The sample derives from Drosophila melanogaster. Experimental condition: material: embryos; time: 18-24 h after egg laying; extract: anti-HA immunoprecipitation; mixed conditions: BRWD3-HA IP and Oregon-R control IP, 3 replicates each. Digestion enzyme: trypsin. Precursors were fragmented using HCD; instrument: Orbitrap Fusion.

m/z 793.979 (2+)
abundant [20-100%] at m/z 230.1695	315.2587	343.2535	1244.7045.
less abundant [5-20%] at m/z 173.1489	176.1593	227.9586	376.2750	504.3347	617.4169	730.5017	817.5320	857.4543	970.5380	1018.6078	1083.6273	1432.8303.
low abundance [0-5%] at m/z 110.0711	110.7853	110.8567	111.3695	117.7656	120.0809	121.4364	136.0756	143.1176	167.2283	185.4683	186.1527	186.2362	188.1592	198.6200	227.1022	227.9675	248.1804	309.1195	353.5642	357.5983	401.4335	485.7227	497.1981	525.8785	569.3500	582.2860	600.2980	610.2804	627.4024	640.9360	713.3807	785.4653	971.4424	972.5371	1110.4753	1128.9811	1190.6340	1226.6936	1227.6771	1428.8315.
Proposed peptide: (tmt)-IPESNSLLQK(tmt)
Estimated probability: 0.99
Competing matches: none
Cleavages seen: 7 of 9; Order not shown by the fragments: P2-E3, S4-N5
Fragment ions:
* 376.2750 = y1
* 504.3347 = y2
* 617.4169 = y3
* 730.5017 = y4
* 817.5320 = y5
* 1018.6078 = y7
* 1244.7045 = y9
* 343.2535 = b1
* 569.3500 = b3
* 857.4543 = b6
* 970.5380 = b7
* 1083.6273 = b8
* 1226.6936 = y9-H2O
* 1227.6771 = y9-NH3
* 315.2587 = a1
* 785.4653 = p-NH3^2+
* 227.1022 = PE internal
* 230.1695 = cleaved tag